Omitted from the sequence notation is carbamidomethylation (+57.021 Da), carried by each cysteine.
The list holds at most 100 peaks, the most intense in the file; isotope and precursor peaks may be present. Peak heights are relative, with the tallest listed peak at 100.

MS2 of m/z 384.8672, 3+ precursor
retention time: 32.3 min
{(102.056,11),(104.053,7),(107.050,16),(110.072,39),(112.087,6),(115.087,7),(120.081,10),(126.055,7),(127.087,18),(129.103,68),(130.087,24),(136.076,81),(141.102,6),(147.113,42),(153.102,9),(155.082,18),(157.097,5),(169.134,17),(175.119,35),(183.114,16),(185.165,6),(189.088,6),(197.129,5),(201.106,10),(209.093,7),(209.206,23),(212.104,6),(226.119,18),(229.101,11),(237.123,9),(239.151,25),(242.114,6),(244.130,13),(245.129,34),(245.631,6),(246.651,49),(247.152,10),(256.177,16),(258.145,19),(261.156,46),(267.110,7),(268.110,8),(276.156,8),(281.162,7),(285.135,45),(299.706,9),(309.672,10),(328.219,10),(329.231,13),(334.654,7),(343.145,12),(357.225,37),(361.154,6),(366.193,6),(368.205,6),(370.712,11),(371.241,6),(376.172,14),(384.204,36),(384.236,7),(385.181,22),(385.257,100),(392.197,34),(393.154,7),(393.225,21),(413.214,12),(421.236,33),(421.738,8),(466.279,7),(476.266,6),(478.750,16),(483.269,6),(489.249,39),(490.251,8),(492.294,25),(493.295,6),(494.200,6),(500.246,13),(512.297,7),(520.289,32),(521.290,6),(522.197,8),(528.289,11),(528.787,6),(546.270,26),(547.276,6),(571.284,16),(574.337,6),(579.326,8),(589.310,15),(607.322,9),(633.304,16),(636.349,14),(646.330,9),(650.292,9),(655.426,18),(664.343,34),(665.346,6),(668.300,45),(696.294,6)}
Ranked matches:
  VRTYSGPMNK	confident
Molecular formula: C49H81N15O15S; Calculated monoisotopic mass: 1151.5757 Da; Share of listed intensity explained: 43%; Bonds covered: 8 of 9; Observed mass: 1151.580 Da
Peak assignments:
ion	m/z
immonium M	104.053
immonium R-NH3	112.087
b2-NH3++	120.081
y1-H2O	129.103
y1-NH3	130.087
immonium Y	136.076
y1	147.113
b2-NH3	239.151
int SGP	242.114
y2-NH3	244.130
y4++	245.129
y4++ iso1	245.631
b2	256.177
y2	261.156
a3	329.231
int PMN	343.145
b3	357.225
y3	392.197
y4	489.249
y4 iso1	490.251
a4	492.294
a4 iso1	493.295
b4	520.289
b4 iso1	521.290
y5	546.270
y5 iso1	547.276
a5	579.326
b5-H2O	589.310
b5	607.322
y6	633.304
a6	636.349
b6-H2O	646.330
b6	664.343
b6 iso1	665.346

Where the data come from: Species: Homo sapiens. Experimental condition: material: stimulated saliva; extract: LysC and trypsin digest; method: nano-LC C18 reversed phase, Q Exactive HF, top12 DDA HCD. enzyme=trypsin. The data were collected using HCD fragmentation.